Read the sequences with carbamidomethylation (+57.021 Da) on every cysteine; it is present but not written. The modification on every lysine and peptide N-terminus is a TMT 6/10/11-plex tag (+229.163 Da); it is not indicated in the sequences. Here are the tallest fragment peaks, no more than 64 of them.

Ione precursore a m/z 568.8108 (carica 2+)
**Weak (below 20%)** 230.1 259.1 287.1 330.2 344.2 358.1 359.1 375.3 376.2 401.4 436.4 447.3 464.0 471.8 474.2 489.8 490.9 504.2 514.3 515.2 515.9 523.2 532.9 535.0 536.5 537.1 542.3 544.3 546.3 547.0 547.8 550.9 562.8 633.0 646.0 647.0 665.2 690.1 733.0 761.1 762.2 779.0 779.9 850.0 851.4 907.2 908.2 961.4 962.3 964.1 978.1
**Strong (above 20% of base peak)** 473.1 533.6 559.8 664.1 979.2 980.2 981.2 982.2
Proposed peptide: GADCGAK [99%]
Modifications: only the fixed ones; Theoretical neutral mass: 1135.6061 Da; Precursor error: +0.8 ppm; Backbone bonds with an ion: 6 of 6; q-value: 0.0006; Neutral mass: 1135.607 Da
Matched peaks: [(376.2, "y1"), (447.3, "y2"), (504.2, "y3"), (664.1, "y4"), (779.0, "y5"), (850.0, "y6"), (287.1, "b1"), (473.1, "b3"), (633.0, "b4"), (690.1, "b5"), (761.1, "b6"), (647.0, "y4-17"), (330.2, "a2"), (733.0, "a6"), (559.8, "p-18^2"), (474.2, "b3 13C"), (665.2, "y4 13C"), (779.9, "y5 13C")]

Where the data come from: The specimen is from Mus musculus. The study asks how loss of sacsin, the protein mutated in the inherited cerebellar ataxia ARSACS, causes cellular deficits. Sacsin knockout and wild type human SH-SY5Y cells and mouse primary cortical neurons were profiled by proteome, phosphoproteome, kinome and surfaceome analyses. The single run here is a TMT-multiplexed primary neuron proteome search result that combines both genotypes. Enzymatic digestion was performed using trypsin. Fragmentation used: CID. The fragment scans are low resolution (about ±0.5 m/z).